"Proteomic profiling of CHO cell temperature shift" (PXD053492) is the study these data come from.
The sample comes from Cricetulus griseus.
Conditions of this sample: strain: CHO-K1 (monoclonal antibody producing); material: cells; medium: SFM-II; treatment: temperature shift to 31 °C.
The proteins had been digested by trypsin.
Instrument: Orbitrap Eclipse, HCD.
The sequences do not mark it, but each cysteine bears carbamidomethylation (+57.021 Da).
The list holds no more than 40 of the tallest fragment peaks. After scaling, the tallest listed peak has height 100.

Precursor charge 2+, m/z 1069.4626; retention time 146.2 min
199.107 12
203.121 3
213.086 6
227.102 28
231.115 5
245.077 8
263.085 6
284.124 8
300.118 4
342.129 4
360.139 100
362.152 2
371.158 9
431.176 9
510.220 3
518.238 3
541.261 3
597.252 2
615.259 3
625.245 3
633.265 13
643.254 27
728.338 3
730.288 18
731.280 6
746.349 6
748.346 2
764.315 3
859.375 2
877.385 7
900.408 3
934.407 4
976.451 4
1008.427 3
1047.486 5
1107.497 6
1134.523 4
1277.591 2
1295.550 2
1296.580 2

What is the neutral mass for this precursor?
The expression (m/z − 1.00728) × 2 evaluates to 2136.911 Da.

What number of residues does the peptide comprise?
Peptide length = 19 residues.

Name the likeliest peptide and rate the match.
MVMPSWFDLMGLSPDAPED [confident]

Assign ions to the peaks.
{"199.107": "internal-PE-CO", "203.121": "a2", "213.086": "internal-PD", "227.102": "internal-PE", "231.115": "b2", "245.077": "y2-H2O", "263.085": "y2", "284.124": "internal-PDA", "300.118": "internal-SPD", "342.129": "y3-H2O", "360.139": "y3", "362.152": "b3", "371.158": "internal-SPDA", "431.176": "y4", "510.220": "internal-PDAPE", "518.238": "internal-PSWF", "625.245": "y6-H2O", "633.265": "internal-PSWFD", "643.254": "y6", "730.288": "y7", "746.349": "internal-PSWFDL", "1107.497": "b9", "1295.550": "b11"}

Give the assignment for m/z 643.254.
The ion at m/z 643.254 is y6, corresponding to the last 6 residues (PDAPED), charge 1+.

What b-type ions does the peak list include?
b2, b3, b9 and b11.

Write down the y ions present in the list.
y2, y3, y4, y6 and y7.

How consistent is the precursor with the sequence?
Error -4.7 ppm vs. calculated m/z 1069.4676.